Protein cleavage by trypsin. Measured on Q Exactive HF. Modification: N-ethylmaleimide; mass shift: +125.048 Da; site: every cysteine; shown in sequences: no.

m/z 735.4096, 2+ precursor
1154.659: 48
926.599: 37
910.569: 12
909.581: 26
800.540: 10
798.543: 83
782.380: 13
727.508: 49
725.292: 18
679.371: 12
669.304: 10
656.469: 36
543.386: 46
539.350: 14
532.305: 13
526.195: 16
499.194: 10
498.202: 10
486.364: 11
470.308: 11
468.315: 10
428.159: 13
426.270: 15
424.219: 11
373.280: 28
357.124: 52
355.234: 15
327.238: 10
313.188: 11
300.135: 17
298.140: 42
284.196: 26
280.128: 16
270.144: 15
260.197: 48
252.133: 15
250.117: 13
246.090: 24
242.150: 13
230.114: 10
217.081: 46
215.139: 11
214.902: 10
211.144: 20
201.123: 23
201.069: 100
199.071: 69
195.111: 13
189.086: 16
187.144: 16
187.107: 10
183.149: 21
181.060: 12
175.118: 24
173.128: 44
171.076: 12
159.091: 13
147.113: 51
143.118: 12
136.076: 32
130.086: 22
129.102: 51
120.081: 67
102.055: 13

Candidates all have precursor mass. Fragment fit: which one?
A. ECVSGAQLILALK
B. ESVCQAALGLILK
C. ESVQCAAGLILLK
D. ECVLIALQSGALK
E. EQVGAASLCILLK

Option: B; peptide: ESVCQAALGLILK. b and y ion matches: 4 for A, 11 for B, 9 for C, 2 for D and 4 for E.

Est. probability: 90%
Explained peaks: y8+ at 798.543 | b2-H2O+ at 199.071 | CQ internal at 357.124 | y1-H2O+ at 129.102 | y1+ at 147.113 | y7+ at 727.508 | y2+ at 260.197 | y10+ at 1154.659 | y5+ at 543.386 | b2+ at 217.081 | b3-H2O+ at 298.140 | y9+ at 926.599 | y6+ at 656.469 | y3+ at 373.280 | y9-NH3+ at 909.581 | LGL internal at 284.196 | y1-NH3+ at 130.086 | b6-H2O+ at 725.292 | a2+ at 189.086 | b4-H2O+ at 526.195 | ALGL internal at 355.234 | a1+ at 102.055 | CQA internal at 428.159 | ALG internal at 242.150 | AALG internal at 313.188 | y4+ at 486.364 | CQAA internal at 499.194 | SV internal at 187.107